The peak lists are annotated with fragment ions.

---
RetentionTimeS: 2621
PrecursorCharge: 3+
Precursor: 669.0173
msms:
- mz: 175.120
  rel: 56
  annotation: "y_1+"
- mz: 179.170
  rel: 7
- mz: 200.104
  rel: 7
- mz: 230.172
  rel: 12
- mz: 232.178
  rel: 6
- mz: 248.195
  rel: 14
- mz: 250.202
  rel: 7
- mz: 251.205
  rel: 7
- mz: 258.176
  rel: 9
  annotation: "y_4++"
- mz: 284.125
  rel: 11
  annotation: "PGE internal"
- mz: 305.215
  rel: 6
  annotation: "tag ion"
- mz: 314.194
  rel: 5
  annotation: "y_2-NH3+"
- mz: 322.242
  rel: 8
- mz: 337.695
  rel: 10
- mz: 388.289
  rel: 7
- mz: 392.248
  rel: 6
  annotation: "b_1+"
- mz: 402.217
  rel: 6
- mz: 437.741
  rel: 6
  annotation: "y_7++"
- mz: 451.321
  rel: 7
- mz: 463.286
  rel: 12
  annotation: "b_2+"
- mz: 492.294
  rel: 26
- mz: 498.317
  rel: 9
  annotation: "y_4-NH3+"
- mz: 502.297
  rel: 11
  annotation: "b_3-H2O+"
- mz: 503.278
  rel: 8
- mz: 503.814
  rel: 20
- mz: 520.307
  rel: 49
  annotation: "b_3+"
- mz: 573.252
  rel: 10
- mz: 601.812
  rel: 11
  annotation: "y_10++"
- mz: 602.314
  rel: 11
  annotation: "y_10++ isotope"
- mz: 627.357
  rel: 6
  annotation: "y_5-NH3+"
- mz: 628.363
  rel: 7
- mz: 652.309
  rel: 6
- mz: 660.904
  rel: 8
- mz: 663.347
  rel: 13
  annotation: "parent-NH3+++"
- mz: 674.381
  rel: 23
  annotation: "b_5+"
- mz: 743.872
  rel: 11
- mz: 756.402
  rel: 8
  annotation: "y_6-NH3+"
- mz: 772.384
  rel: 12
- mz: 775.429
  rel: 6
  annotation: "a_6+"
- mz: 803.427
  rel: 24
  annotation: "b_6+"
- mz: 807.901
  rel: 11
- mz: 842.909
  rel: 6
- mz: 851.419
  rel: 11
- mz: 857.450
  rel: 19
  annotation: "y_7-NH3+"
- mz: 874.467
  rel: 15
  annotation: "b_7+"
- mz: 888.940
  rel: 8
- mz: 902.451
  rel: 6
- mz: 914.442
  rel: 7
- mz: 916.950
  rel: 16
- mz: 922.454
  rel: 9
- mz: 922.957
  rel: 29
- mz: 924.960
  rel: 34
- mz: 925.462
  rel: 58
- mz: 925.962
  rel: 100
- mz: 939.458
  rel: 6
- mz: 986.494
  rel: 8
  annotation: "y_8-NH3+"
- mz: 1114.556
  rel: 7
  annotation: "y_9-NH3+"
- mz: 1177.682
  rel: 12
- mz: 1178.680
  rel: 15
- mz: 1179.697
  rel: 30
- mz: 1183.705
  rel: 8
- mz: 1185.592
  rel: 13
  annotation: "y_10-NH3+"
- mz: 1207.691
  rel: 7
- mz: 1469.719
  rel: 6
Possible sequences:
#1 (+304.21)-SAGPGEAQETEELARR | 99%
Chemical formula: C76[13C]7H138N24[15N]2O31 | Theoretical neutral mass: 2004.0197 Da | Precursor mass error: +5.2 ppm | Explained intensity: 37% | Bond coverage: 9 of 15 | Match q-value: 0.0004 | From protein: Cadherin EGF LAG seven-pass G-type receptor 2 (Celsr2, Q9R0M0) | Residues: 2218-2233 | Organism: Mus musculus | Order not shown by the fragments: P4-G5, Q8-E9, T10-E12, L13-R15

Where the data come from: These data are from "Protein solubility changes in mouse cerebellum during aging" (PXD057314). The specimen is from Mus musculus. Sample details: run type: fraction series; material: cerebellum; fraction: 20. Proteins were proteolysed with trypsin. The peptide ions were fragmented by HCD; the mass spectrometer was Orbitrap Exploris 480.